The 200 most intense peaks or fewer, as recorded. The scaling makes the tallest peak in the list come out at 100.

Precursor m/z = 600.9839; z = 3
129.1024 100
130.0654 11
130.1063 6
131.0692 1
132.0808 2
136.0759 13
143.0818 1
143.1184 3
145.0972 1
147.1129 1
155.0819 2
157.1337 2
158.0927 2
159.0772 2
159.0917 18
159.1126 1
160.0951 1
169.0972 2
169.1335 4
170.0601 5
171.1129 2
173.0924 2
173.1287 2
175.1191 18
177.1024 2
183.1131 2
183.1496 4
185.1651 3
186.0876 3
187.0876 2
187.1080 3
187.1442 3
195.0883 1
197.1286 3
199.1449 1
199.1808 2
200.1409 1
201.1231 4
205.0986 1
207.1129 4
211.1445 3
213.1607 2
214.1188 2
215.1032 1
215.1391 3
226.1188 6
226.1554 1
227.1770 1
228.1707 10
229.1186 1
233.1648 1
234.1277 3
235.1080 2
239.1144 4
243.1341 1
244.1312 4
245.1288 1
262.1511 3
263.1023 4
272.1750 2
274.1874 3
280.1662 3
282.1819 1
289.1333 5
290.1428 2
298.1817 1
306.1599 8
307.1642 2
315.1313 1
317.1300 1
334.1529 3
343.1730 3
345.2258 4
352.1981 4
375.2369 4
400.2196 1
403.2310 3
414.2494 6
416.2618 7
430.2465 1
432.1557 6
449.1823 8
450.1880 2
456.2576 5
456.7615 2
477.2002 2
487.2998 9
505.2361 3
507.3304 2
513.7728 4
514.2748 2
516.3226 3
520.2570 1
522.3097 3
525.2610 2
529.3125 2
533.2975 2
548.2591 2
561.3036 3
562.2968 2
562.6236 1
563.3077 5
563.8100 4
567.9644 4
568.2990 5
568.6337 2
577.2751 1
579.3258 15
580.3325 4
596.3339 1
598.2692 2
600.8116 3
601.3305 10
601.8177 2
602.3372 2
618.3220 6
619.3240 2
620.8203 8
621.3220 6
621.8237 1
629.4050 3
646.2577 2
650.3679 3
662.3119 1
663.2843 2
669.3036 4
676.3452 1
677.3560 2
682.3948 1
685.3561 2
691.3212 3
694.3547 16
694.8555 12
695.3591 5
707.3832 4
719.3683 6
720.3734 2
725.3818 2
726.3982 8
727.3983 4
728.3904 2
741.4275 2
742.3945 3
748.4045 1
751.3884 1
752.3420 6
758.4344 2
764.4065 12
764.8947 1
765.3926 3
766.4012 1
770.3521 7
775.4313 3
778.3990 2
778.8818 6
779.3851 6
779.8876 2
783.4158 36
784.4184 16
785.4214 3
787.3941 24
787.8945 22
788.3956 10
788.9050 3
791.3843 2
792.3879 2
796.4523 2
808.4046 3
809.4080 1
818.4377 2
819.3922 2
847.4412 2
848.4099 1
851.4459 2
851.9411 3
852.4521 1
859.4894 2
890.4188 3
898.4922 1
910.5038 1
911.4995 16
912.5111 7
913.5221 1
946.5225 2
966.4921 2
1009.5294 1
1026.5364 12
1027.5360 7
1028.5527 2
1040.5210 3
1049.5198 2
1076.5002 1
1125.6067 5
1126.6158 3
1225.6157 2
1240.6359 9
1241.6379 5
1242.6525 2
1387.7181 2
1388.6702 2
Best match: VKWFDVDKGFGFLSR - 99%
Monoisotopic mass: 1799.9359 Da
Mass error: -3.3 ppm
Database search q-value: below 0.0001
Organism: Frankia alni
Neutral mass: 1799.930 Da
Order taken from the database: none
Fragment annotation: y1-NH3 = 158.0927; immonium W = 159.0917; immonium W+i = 160.0951; int LS-CO = 173.1287; y1 = 175.1191; int GF-CO = 177.1024; int LS-H2O = 183.1131; int DV-CO = 187.1080; int LS = 201.1231; int GF = 205.0986; b2-NH3 = 211.1445; int DV = 215.1032; b2 = 228.1707; int DK = 244.1312; y2 = 262.1511; int FD = 263.1023; int WF-CO = 306.1599; int WF-CO+i = 307.1642; int WF = 334.1529; y3 = 375.2369; int VDKG = 400.2196; b3 = 414.2494; int WFD = 449.1823; int WFD+i = 450.1880; y8(2+) = 456.2576; y8(2+)+i = 456.7615; int FDVD = 477.2002; y9(2+) = 513.7728; y9(2+)+i = 514.2748; y4 = 522.3097; y5-NH3 = 562.2968; y10(2+) = 563.3077; y10(2+)+i = 563.8100; y14(3+) = 567.9644; y14(3+)+i = 568.2990; y14(3+)+2i = 568.6337; int KWFD = 577.2751; y5 = 579.3258; y5+i = 580.3325; y11(2+) = 620.8203; y11(2+)+i = 621.3220; y11(2+)+2i = 621.8237; b5 = 676.3452; y12-H2O(2+) = 685.3561; y12(2+) = 694.3547; y12(2+)+i = 694.8555; y12(2+)+2i = 695.3591; y6 = 726.3982; y6+i = 727.3983; y13-NH3(2+) = 778.8818; y13-NH3(2+)+i = 779.3851; y13-NH3(2+)+2i = 779.8876; y7 = 783.4158; y7+i = 784.4184; y7+2i = 785.4214; y13(2+) = 787.3941; y13(2+)+i = 787.8945; y13(2+)+2i = 788.3956; y14(2+) = 851.4459; y14(2+)+i = 851.9411; y9 = 1026.5364; y9+i = 1027.5360; y10 = 1125.6067; y10+i = 1126.6158; y11 = 1240.6359; y11+i = 1241.6379
Probably mixed in: AYPKPLAISTEILLDR (3+), giving b2 = 235.1080; y3 = 403.2310; b7 = 741.4275; y7 = 859.4894; y8 = 946.5225

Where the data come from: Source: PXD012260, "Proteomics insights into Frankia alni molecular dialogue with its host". The specimen is from Frankia alni ACN14a. The sample: strain: ACN14a. Digestion: trypsin. Recorded on Q Exactive.